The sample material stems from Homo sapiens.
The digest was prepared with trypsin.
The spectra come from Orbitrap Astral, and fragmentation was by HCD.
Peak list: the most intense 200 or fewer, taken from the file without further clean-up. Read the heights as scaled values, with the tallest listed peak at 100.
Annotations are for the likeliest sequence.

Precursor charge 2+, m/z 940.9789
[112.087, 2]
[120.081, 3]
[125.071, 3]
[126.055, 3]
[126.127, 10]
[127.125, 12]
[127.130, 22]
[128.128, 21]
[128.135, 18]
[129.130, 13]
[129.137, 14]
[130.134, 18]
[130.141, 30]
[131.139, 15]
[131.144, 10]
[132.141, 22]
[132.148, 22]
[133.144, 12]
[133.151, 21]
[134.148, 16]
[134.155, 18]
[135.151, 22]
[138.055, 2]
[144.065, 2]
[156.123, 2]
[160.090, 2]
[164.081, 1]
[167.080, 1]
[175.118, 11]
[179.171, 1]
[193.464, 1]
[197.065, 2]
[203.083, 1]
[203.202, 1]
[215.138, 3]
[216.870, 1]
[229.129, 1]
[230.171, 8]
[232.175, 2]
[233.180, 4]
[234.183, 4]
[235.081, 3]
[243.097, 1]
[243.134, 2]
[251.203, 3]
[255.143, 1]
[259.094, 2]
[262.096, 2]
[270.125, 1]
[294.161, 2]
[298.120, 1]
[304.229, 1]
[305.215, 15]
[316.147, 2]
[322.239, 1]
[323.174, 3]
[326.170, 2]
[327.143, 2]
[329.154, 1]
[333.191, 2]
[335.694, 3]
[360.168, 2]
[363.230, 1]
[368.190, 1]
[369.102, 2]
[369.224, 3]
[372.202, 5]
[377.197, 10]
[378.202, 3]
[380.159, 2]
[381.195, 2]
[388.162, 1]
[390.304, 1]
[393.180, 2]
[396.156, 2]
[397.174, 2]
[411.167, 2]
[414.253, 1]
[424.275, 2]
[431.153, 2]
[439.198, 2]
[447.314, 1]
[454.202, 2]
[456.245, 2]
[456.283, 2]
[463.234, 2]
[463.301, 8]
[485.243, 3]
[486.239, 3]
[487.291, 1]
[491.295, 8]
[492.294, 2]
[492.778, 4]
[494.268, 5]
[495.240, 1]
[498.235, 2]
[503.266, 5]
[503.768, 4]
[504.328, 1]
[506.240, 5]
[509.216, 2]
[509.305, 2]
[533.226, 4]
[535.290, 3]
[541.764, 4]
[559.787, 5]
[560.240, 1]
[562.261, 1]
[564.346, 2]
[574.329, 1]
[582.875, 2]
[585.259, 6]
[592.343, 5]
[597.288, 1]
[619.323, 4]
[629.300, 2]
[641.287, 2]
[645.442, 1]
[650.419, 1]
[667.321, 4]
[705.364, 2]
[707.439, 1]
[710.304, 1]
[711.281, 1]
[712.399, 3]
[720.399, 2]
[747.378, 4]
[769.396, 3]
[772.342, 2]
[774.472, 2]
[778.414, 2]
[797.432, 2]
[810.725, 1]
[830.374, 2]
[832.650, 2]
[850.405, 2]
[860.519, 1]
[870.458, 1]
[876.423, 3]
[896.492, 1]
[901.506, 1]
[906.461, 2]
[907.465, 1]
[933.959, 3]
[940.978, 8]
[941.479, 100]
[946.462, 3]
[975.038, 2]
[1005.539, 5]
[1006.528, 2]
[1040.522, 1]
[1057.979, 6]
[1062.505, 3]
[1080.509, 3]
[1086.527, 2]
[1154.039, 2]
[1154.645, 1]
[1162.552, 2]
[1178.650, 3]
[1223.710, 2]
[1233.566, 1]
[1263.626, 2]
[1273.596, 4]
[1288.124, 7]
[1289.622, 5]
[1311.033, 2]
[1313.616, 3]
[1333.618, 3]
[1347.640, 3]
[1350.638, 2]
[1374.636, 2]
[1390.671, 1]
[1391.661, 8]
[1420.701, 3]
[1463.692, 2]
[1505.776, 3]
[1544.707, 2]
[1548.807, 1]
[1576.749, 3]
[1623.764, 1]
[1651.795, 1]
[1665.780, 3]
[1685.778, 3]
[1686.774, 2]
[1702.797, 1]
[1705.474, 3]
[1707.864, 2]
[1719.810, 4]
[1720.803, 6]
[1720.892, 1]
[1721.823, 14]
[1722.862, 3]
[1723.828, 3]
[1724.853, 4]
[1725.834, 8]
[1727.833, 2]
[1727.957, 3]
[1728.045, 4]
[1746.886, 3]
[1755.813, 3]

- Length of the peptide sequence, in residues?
  Number of residues: 13.

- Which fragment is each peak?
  [(112.087, "imm(R-NH3)"), (126.127, "reporter"), (127.125, "reporter"), (127.130, "reporter"), (128.128, "reporter"), (128.135, "reporter"), (129.130, "reporter"), (129.137, "reporter"), (130.134, "reporter"), (130.141, "reporter"), (131.139, "reporter"), (131.144, "reporter"), (132.141, "reporter"), (132.148, "reporter"), (133.144, "reporter"), (133.151, "reporter"), (134.148, "reporter"), (134.155, "reporter"), (135.151, "reporter"), (175.118, "y1"), (229.129, "y2-NH3"), (305.215, "tag ion"), (360.168, "y3-NH3"), (377.197, "y3"), (378.202, "y3 iso1"), (463.301, "a1"), (491.295, "b1"), (492.294, "b1 iso1"), (506.240, "y4"), (564.346, "a2"), (574.329, "b2-H2O"), (592.343, "b2"), (619.323, "y5"), (720.399, "b3"), (747.378, "y6"), (876.423, "y7"), (906.461, "b5"), (907.465, "b5 iso1"), (940.978, "precursor(2+)"), (1005.539, "b6"), (1086.527, "y9-H2O"), (1289.622, "y11"), (1390.671, "y12")]

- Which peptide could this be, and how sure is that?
  [TMTpro]-WTQGEVEQLEMAR
Confidence in the match: almost certain, 99%

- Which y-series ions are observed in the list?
  y1, y3, y4, y5, y6, y7, y11 and y12.

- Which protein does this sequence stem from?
  Protein KIBRA (WWC1, Q8IX03), residues 362 to 374.